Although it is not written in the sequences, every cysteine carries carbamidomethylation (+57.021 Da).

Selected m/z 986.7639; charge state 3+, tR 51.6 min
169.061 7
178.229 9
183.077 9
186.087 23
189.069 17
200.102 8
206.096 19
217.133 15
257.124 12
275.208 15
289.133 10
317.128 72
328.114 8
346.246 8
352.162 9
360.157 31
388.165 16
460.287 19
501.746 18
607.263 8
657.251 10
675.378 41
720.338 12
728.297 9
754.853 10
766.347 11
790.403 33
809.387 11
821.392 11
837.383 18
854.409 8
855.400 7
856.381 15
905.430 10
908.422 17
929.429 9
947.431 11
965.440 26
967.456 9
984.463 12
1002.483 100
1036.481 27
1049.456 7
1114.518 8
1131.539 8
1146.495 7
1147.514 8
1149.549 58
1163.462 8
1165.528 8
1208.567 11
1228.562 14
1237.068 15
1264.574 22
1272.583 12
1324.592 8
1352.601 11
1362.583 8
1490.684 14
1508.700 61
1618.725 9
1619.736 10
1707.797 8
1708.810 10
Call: MGQAGSTIS[Phospho]NSHAQPFDFPDDSQNAKK (weak) or MGQAGSTISNS[Phospho]HAQPFDFPDDSQNAKK (weak) or MGQAGS[Phospho]TISNSHAQPFDFPDDSQNAKK (very weak)
Same sequence; the site is what is uncertain.
Source protein: Gap junction alpha-1 protein (Gja1, P23242) | Neutral mass: 2957.270 Da
Matched peaks (best match): 186.087 = internal GQ, 189.069 = b2, 200.102 = internal QA, 257.124 = internal GQA, 275.208 = y2, 289.133 = a3, 317.128 = b3, 328.114 = internal PDD, 346.246 = y3, 360.157 = internal PFD, 388.165 = b4, 460.287 = y4, 501.746 = y9^2, 657.251 = internal PDDSQN, 675.378 = y6, 754.853 = y13^2, 790.403 = y7, 854.409 = y15^2, 856.381 = b17-H3PO4^2, 905.430 = y8, 1002.483 = y9, 1114.518 = y20-H3PO4^2, 1131.539 = y10-H2O, 1149.549 = y10, 1208.567 = y22-H3PO4^2, 1237.068 = y23-H3PO4^2, 1264.574 = y11, 1272.583 = y24-H3PO4^2, 1352.601 = b14-H3PO4, 1490.684 = y13-H2O, 1508.700 = y13, 1619.736 = y14-NH3, 1707.797 = y15, 1708.810 = y15+i

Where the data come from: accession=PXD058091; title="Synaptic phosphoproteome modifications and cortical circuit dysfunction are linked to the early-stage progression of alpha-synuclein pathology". The sample originates from Mus musculus. Enzymatic digestion was performed using trypsin. Instrument = Orbitrap Fusion Lumos; fragmentation = HCD.